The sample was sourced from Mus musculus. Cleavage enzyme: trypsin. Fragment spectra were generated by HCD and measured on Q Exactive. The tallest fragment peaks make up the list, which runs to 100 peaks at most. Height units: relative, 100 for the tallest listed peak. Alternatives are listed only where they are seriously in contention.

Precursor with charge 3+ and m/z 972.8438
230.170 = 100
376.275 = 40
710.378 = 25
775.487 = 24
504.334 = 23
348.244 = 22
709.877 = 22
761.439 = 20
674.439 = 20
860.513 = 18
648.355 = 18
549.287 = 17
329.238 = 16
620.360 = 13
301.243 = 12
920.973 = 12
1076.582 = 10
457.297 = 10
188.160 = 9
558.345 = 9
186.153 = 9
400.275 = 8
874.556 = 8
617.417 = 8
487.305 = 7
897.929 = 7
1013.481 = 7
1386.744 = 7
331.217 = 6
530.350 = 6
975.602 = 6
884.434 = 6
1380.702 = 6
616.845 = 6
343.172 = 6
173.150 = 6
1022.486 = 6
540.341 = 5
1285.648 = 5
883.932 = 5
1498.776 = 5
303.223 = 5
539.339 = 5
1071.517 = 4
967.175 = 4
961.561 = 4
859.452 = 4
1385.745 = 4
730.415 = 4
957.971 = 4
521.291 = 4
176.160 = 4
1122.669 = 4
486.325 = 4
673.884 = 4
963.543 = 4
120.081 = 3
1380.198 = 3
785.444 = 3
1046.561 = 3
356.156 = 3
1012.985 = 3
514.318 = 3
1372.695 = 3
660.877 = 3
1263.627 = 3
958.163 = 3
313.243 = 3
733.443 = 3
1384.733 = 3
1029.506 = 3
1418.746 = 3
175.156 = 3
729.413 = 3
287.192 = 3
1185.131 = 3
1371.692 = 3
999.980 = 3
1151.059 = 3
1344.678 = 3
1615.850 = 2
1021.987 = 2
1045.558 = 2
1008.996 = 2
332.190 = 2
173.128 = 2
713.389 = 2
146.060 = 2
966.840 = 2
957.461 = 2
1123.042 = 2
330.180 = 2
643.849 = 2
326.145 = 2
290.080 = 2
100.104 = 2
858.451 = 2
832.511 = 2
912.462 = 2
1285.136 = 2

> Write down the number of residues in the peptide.
Peptide length = 21 residues.

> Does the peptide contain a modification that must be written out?
Affirmative: a TMT 6/10/11-plex tag on the N-terminus, dioxidation on W2, carbamidomethylation on C12 and a TMT 6/10/11-plex tag on K21.

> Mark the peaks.
intact tag 230.17, y1 376.28, b10(2+) iso1 710.38, y5 775.49, y2 504.33, b10(2+) 709.88, b4 761.44, y4 674.44, b5 860.51, b3 648.36, b2 549.29, a3 620.36, y14(2+) 920.97, b7 1076.58, y6 874.56, y3 617.42, y2-NH3 487.31, b13(2+) 897.93, b15-NH3(2+) 1013.48, b1 331.22, y7 975.60, b8(2+) 616.85, int. DRA 343.17, b15(2+) iso1 1022.49, y20-NH3(2+) iso1 1285.65, y11 1498.78, a1 303.22, b16(2+) 1071.52, prec-NH3(3+) 967.18, b6 961.56, a2 521.29, y8 1122.67, y2-H2O 486.33, F immonium 120.08, b15-H2O(2+) 1012.99, a4 733.44, b10 1418.75, b15(2+) 1021.99, prec-H2O(3+) 966.84, b9-NH3(2+) 643.85, int. C(cam)E 290.08, a5 832.51, y14-NH3(2+) 912.46, y20-NH3(2+) 1285.14

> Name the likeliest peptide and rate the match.
(tmt)-TW(diox)VLVTDRADSC(cam)EFTVTGLQK(tmt)
P(correct): 90%

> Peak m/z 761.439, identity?
The ion b4 gives the peak at m/z 761.439; it corresponds to the first 4 residues (TWVL), charge 1+.